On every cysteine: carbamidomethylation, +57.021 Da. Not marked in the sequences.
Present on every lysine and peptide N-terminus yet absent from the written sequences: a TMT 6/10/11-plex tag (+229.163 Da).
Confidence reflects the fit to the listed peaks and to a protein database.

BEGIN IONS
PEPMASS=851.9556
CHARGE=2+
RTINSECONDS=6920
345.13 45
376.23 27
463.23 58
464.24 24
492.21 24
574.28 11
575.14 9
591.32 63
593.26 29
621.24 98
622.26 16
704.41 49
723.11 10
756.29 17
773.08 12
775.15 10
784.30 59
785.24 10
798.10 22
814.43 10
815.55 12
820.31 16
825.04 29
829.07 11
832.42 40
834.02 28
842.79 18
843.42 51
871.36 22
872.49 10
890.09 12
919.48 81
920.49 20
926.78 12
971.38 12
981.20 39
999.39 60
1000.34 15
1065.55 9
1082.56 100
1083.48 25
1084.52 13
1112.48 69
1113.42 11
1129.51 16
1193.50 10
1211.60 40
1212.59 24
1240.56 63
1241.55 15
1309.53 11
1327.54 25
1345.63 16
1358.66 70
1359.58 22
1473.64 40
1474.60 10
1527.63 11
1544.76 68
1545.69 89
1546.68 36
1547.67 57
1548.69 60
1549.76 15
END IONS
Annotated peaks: 1082.56 (y7); 621.24 (b3); 919.48 (y6); 1358.66 (y9); 1112.48 (b7); 591.32 (y3); 1240.56 (b8); 999.39 (b6); 784.30 (b4); 463.23 (y2); 704.41 (y4); 345.13 (b1); 1211.60 (y8); 832.42 (y5); 593.26 (a3); 376.23 (y1); 1327.54 (b9); 1083.48 (y7 isotope); 492.21 (b2); 1212.59 (y8 isotope); 871.36 (b5); 1359.58 (y9 isotope); 920.49 (y6 isotope); 842.79 (prec-H2O^2); 756.29 (a4); 622.26 (b3 isotope); 1000.34 (b6 isotope); 1241.55 (b8 isotope); 971.38 (a6); 574.28 (y3-NH3); 1309.53 (b9-H2O); 1113.42 (b7 isotope); 785.24 (b4 isotope); 872.49 (b5 isotope); 814.43 (y5-H2O); 1065.55 (y7-NH3)
Potential peptides: {"DFEYSQLQSK": "very strong, 99%"}
Modified residues: only the fixed ones; Formula: C71[13C]8H121N15[15N]2O24; Monoisotopic mass: 1701.8979 Da; Mass error: -0.8 ppm; Intensity explained: 63%; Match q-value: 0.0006; Source protein: Myosin-3 (Myh3, P13541); Location: 1085-1094; Observed mass: 1701.897 Da

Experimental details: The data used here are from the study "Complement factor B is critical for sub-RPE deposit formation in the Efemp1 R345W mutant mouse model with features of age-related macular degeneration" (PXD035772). The sample was obtained from Mus musculus. Peptides were produced with trypsin as the protease. MS/MS on Orbitrap Fusion Lumos, fragmentation by CID. Expect fragment mass errors of up to 0.5 m/z.